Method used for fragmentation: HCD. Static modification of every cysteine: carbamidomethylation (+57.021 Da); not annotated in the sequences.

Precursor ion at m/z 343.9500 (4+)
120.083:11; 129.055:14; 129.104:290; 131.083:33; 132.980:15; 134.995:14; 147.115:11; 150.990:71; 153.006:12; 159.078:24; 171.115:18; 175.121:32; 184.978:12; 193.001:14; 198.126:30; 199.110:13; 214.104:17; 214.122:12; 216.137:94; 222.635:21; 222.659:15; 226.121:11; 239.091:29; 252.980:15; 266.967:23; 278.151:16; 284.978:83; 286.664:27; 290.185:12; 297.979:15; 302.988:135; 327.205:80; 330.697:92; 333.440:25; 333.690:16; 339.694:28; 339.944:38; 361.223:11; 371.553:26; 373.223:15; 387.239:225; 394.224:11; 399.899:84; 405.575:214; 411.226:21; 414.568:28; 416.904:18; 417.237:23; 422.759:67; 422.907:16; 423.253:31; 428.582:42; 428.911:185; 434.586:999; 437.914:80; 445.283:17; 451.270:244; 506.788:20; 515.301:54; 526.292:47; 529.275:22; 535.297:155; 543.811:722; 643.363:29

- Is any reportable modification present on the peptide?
  No, none.

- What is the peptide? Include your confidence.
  {"ASKGQGALSERLR": "high, 99%"}

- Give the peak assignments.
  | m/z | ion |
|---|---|
| 175.121 | y1 |
| 222.659 | y3^2 |
| 330.697 | y5^2 |
| 387.239 | y6^2 |
| 422.759 | y7^2 |
| 451.270 | y8^2 |
| 515.301 | y9^2 |
| 543.811 | y10^2 |
| 405.575 | y11^3 |
| 434.586 | y12^3 |
| 159.078 | b2 |
| 529.275 | b6 |
| 643.363 | y5-17 |
| 506.788 | y9-17^2 |
| 535.297 | y10-17^2 |
| 131.083 | a2 |
| 339.694 | prec-17^4 |
| 198.126 | internal SK-18 |
| 216.137 | internal SK |
| 339.944 | prec-17^4 M+1 |